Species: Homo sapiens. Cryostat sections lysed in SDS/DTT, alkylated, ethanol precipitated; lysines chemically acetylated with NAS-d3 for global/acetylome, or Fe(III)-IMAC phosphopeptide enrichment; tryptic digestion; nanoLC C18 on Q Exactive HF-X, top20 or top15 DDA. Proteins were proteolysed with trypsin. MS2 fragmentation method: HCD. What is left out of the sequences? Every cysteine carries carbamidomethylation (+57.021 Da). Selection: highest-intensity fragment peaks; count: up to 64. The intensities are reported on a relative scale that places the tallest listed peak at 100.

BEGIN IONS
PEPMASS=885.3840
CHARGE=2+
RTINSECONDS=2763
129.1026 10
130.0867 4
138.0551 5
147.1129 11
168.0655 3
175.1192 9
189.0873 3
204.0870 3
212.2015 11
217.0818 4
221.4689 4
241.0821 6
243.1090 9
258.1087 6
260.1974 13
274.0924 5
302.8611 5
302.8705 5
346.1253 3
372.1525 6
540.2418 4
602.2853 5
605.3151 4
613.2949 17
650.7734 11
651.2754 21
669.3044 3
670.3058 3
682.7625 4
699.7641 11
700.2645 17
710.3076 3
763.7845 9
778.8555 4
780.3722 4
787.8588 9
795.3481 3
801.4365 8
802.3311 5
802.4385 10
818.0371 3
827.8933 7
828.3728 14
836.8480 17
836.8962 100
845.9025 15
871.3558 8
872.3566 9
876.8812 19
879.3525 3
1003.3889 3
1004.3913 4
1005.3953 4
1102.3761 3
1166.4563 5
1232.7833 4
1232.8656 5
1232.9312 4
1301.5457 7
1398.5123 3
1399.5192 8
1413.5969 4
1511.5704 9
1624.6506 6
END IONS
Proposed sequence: DTAENRDS[Phospho]PVSEEIK 90%
Mods: phosphorylation on S8
Calculated mass: 1768.7517 Da
Precursor error: +1.0 ppm
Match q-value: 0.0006
Protein: Lysosomal cholesterol signaling protein (GPR155, Q7Z3F1)
Position in protein: 734-748
Observed mass: 1768.753 Da
Order not shown by the fragments: D1-T2, A3-D7, P9-V10, S11-E13
Ions assigned: 129.1026 -> y1-H2O, 130.0867 -> y1-NH3, 147.1129 -> y1, 189.0873 -> a2, 217.0818 -> b2, 260.1974 -> y2, 605.3151 -> y5, 801.4365 -> y7, 802.3311 -> b7, 871.3558 -> b8-H3PO4, 872.3566 -> b8-H3PO4 iso1